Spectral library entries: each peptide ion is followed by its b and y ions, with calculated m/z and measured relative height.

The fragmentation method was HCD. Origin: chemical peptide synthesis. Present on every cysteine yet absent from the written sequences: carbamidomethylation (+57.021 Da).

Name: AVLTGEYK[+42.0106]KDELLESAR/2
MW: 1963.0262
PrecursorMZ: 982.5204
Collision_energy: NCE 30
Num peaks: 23
171.113 42 b2
175.119 19 y1
284.197 27 b3
333.188 26 y3
385.245 7 b4
462.231 11 y4
571.309 10 b6
575.315 22 y5
688.399 12 y6
697.370 11 y11 2+
790.402 58 y13 2+
817.441 32 y7
840.926 95 y14 2+
897.468 100 y15 2+
932.468 48 y8
947.002 10 y16 2+
1060.563 66 y9
1147.599 9 b10
1230.669 39 y10
1393.732 39 y11
1522.775 6 y12
1579.796 43 y13
1680.844 25 y14

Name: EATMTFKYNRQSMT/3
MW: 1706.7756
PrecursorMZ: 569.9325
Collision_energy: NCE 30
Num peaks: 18
120.066 63 y1
201.087 14 b2
251.106 7 y2
302.135 6 b3
514.253 34 y8 2+
587.787 41 y9 2+
622.298 7 y5
638.311 100 y10 2+
685.830 7 b11 2+
703.831 61 y11 2+
736.341 20 y6
754.355 71 y12 2+
789.874 14 y13 2+
794.866 5 b13 2+
899.404 42 y7
1027.499 15 y8
1174.567 5 y9
1275.615 5 y10

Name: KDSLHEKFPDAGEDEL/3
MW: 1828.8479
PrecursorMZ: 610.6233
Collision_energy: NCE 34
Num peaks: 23
132.102 100 y1
244.129 17 b2
261.145 3 y2
291.156 4 b5 2+
331.161 4 b3
355.677 2 b6 2+
419.725 4 b7 2+
444.245 6 b4
493.259 8 b8 2+
541.785 5 b9 2+
581.304 21 b5
599.299 15 b10 2+
634.817 14 b11 2+
663.328 11 b12 2+
710.347 19 b6
727.849 13 b13 2+
785.363 33 b14 2+
838.442 10 b7
849.884 8 b15 2+
985.510 12 b8
1197.590 3 b10
1268.627 2 b11
1325.648 1 b12